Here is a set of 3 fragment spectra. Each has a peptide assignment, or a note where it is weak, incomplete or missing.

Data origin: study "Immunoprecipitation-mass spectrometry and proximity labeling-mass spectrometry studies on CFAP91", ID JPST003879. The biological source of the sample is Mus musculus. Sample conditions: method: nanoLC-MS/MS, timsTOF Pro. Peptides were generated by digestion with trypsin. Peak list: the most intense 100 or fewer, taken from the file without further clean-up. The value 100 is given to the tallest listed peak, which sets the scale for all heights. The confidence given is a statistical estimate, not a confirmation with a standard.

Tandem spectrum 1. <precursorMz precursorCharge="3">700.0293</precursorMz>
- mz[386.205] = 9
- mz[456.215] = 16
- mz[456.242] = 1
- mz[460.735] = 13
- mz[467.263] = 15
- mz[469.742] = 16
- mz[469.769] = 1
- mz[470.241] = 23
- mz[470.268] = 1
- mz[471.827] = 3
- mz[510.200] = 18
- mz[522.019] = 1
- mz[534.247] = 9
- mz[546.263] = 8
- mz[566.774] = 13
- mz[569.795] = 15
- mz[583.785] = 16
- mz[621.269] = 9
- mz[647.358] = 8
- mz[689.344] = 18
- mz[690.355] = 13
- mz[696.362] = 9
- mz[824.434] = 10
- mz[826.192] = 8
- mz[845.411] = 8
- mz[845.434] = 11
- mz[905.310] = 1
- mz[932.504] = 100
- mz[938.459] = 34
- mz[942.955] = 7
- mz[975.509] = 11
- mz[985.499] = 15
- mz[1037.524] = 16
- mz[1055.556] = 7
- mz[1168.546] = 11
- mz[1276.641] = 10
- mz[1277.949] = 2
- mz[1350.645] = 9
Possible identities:
1) KTHNLTQDVEPSTSTSKPK, probability 90%
Calculated mass: 2097.0702 Da
Intensity explained: 46%
Protein's organism: Mus musculus
Neutral mass: 2097.066 Da
Fragment matches: 647.36 y6 | 932.50 y9 | 985.50 y18^2 | 938.46 b8 | 469.74 b8^2 | 1037.52 b9 | 583.79 b10^2 | 1350.65 b12 | 460.74 b8-H2O^2

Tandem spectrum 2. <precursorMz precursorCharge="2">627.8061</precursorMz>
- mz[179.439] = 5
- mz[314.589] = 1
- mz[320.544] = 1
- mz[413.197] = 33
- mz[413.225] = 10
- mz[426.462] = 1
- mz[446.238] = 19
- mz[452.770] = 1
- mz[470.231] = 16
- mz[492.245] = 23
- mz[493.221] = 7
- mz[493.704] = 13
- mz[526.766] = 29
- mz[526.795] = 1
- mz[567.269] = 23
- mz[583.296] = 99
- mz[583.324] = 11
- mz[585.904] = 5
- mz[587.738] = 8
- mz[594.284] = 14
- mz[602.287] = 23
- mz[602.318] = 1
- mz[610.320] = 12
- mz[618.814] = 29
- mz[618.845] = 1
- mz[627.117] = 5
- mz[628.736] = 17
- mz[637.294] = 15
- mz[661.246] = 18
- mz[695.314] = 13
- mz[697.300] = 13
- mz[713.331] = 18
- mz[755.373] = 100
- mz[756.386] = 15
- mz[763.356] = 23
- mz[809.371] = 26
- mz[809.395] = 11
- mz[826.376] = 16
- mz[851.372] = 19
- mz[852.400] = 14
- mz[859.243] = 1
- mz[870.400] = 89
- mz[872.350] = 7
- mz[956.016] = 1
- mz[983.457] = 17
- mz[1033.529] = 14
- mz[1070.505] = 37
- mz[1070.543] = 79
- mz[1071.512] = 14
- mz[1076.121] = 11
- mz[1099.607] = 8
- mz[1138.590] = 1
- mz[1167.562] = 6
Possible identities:
1) SPSIDTAHSPSR, probability 99%
Calculated mass: 1253.6000 Da
Intensity explained: 48%
Protein's organism: Mus musculus
Neutral mass: 1253.598 Da
Fragment matches: 446.24 y4 | 583.30 y5 | 755.37 y7 | 870.40 y8 | 492.25 y9^2 | 1070.51 y10 | 1167.56 y11 | 809.37 b8 | 637.29 y6-NH3 | 852.40 y8-H2O | 413.20 int(PSID) | 1071.51 y10 13C

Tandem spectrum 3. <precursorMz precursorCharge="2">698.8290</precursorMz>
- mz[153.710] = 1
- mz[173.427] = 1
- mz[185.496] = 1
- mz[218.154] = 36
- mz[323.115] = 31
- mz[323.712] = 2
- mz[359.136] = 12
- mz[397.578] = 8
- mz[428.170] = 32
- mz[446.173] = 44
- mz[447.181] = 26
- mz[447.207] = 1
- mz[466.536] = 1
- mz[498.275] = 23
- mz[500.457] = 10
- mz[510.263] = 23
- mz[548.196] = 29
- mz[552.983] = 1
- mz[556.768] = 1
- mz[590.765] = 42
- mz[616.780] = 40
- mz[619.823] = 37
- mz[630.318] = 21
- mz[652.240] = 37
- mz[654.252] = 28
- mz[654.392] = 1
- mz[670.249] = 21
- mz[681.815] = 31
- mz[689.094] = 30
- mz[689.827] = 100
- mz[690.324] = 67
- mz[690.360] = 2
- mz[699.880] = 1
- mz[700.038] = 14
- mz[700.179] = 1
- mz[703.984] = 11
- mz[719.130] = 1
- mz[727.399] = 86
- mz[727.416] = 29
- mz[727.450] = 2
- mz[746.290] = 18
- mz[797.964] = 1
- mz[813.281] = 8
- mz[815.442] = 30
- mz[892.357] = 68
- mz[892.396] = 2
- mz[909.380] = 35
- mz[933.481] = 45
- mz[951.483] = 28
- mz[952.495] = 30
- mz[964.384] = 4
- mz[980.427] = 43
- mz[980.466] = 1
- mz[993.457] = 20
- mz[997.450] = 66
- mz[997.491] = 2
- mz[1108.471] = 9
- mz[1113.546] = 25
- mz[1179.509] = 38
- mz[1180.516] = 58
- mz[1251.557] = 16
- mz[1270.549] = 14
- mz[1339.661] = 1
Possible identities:
1) C(+57.02)PTSHSPAAAQAAK, probability 45%
2) something else, probability 55%
Neutral mass: 1395.643 Da
Fragment matches: 727.42 y8 | 951.48 y10 | 359.14 b3 | 446.17 b4 | 670.25 b6 | 909.38 b9 | 980.43 b10 | 1108.47 b11 | 1179.51 b12 | 933.48 y10-H2O | 652.24 b6-H2O | 616.78 b13-H2O^2 | 689.83 prec-H2O^2 | 510.26 int(PAAAQA) | 447.18 b4 13C | 690.32 prec-H2O^2 13C | 952.50 y10 13C